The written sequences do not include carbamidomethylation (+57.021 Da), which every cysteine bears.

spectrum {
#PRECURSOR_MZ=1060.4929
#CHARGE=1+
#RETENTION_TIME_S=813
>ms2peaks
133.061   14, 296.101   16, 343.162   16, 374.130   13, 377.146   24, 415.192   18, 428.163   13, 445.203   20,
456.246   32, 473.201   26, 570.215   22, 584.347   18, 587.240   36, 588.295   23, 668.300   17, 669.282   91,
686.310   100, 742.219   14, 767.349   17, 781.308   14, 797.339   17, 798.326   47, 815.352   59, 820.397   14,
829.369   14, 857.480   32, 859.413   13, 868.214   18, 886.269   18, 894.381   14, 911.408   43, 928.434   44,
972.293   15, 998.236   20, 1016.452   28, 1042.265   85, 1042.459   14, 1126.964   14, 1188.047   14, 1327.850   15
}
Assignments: y1 +N = 133.061, y5 = 588.295, y8 +GDV = 859.413, b4 = 374.130, b5 +V = 473.201, b6 +N = 587.240, b7 +V = 686.310, b8 +E = 815.352, b9 +I = 928.434, y4-H2O = 456.246, b6-NH3 = 570.215, b7-H2O = 668.300, b7-NH3 = 669.282, b8-H2O = 797.339, b8-NH3 = 798.326, b9-NH3 = 911.408, a5 = 445.203, internal NVE = 343.162
Proposed peptide: NSGDVNVEIN
Match probability: 99%
PTMs: none
Theoretical neutral mass: 1059.4833 Da
Precursor error: +2.2 ppm
Intensity explained: 59%
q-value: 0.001
Protein: Keratin, type I cytoskeletal 9 (KRT9, P35527)
Residues: 303-312
Taxon: Homo sapiens
Neutral mass: 1059.486 Da

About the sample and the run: Material from Homo sapiens was analysed. Sample conditions: strain: A375; material: melanoma cells; genotype: wild type; extract: MHC class I immunopeptides (mild acid elution); method: Orbitrap Astral, data dependent acquisition. Which protease was used? None; the peptides were measured undigested. Ions fragmented via HCD.